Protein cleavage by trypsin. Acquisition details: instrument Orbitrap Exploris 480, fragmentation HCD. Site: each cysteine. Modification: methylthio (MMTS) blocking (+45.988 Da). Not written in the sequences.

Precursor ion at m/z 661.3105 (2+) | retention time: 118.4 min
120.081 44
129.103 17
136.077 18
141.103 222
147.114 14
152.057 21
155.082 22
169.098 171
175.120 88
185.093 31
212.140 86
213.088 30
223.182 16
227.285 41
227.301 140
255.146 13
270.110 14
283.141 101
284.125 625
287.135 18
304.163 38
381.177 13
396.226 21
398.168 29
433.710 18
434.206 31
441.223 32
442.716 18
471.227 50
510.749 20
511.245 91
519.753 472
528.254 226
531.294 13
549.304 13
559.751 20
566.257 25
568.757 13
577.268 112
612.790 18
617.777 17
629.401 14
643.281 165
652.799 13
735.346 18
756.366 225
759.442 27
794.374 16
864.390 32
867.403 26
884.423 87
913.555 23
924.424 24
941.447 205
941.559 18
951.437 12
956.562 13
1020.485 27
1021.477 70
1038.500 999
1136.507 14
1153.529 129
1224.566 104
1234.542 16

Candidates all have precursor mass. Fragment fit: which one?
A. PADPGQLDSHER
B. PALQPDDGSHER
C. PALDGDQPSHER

A, that is, PADPGQLDSHER.

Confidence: 0.99
Fragment matches: 175.120 is y1 +R, 304.163 is y2 +E, 441.223 is y3 +H, 528.254 is y4 +S, 643.281 is y5 +D, 756.366 is y6 +L, 884.423 is y7 +Q, 442.716 is y7++, 941.447 is y8 +G, 471.227 is y8++, 1038.500 is y9 +P, 519.753 is y9++, 1153.529 is y10 +D, 577.268 is y10++, 1224.566 is y11 +A, 612.790 is y11++, 169.098 is b2 +PA, 284.125 is b3 +D, 381.177 is b4 +P, 566.257 is b6 +GQ, 794.374 is b8 +LD, 287.135 is y2-NH3, 867.403 is y7-NH3, 433.710 is y7-H2O++, 434.206 is y7-NH3++, 924.424 is y8-NH3, 1020.485 is y9-H2O, 1021.477 is y9-NH3, 510.749 is y9-H2O++, 511.245 is y9-NH3++, 1136.507 is y10-NH3, 568.757 is y10-NH3++, 141.103 is a2, 652.799 is p-NH3++, 155.082 is internal PG, 185.093 is internal DP-CO, 213.088 is internal DP, 270.110 is internal DPG, 283.141 is internal PGQ, 396.226 is internal PGQL, 398.168 is internal DPGQ